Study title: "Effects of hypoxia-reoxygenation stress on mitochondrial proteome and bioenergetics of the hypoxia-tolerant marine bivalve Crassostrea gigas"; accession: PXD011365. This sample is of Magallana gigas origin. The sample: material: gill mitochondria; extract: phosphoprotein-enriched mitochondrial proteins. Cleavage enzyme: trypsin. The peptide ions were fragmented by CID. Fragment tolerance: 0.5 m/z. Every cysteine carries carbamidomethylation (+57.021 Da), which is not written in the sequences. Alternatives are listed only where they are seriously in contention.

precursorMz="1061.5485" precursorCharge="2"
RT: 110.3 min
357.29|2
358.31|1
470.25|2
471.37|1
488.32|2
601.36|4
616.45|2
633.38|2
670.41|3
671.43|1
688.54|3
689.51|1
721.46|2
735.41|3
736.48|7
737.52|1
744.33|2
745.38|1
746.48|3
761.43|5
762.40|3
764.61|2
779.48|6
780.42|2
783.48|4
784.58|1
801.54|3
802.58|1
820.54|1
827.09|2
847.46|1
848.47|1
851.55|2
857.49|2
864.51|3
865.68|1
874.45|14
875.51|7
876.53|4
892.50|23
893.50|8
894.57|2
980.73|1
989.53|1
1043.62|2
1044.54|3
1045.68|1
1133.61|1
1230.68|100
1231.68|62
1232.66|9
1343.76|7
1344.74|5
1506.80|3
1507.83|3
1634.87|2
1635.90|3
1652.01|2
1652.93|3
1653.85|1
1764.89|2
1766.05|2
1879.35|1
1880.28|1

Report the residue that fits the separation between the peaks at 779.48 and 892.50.
The gap is 113.02, which matches leucine or isoleucine (L/I), residue mass 113.08.

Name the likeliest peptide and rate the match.
CITIQYIPPTDVSYINPK
How sure: 99%

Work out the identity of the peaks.
y11 = 1230.68, y11+i = 1231.68, b7 = 892.50, b7-H2O = 874.45, b7+i = 893.50, y12 = 1343.76, b6 = 779.48, b6-H2O = 761.43, y12+i = 1344.74, y13+i = 1507.83, y13 = 1506.80, a7 = 864.51, b14 = 1652.01, b15 = 1764.89, y6 = 721.46, b4-H2O = 470.25, b6+i = 780.42, b15+i = 1766.05, b4 = 488.32, b8 = 989.53, y7 = 820.54

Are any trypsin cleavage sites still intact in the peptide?
No, none.

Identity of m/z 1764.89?
m/z: 1764.89 | Ion: b15 | Description: the first 15 residues (CITIQYIPPTDVSYI), charge 1+

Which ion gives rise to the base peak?
The peak at m/z 1230.68 belongs to y11, i.e. the last 11 residues (PPTDVSYINPK), charge 1+.

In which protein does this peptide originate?
Transmembrane protein 53 (CGI_10024586, K1QZT6), residues 64 to 81; it is shared, with other genes numbering 1.